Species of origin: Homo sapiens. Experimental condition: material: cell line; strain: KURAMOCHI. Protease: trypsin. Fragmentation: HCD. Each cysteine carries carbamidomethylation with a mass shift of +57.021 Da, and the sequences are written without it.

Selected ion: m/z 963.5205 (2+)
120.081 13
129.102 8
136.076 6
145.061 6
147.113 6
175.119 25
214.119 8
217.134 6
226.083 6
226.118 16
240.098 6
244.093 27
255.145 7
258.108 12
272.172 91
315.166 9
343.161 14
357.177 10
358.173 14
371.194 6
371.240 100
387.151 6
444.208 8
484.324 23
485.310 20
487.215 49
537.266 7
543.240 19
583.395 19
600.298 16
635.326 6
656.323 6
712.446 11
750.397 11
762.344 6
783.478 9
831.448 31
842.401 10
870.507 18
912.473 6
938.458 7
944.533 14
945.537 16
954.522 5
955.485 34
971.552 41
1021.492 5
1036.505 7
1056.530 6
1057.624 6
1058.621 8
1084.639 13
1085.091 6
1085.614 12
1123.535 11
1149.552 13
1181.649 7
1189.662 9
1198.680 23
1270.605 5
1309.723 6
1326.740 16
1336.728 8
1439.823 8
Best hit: (+43.01)-TVNELQNLTSAEVIVPR
How sure: firm
PTMs: carbamylation on the N-terminus
Error: +2.4 ppm
Explained intensity: 66%
Bonds covered: 14 of 16
From protein: Insulin-like growth factor 2 mRNA-binding protein 2 (IGF2BP2, Q9Y6M1)
Location: 531-547
Taxon: Homo sapiens
Residues the ladder does not order: V2-N3, A11-E12
Peak assignments:
145.061: b1
175.119: y1
214.119: int. VN
226.083: int. NE-H2O
226.118: b2-H2O
244.093: int. NE
255.145: y2-NH3
272.172: y2
343.161: int. VNE
357.177: int. NEL
358.173: b3
371.194: int. ELQ
371.240: y3
484.324: y4
487.215: b4
583.395: y5
600.298: b5
783.478: y7
842.401: b7
870.507: y8
938.458: b8-NH3
954.522: parent-H2O 2+
955.485: b8
971.552: y9
1056.530: b9
1084.639: y10
1181.649: y11-NH3
1198.680: y11
1309.723: y12-NH3
1326.740: y12
1439.823: y13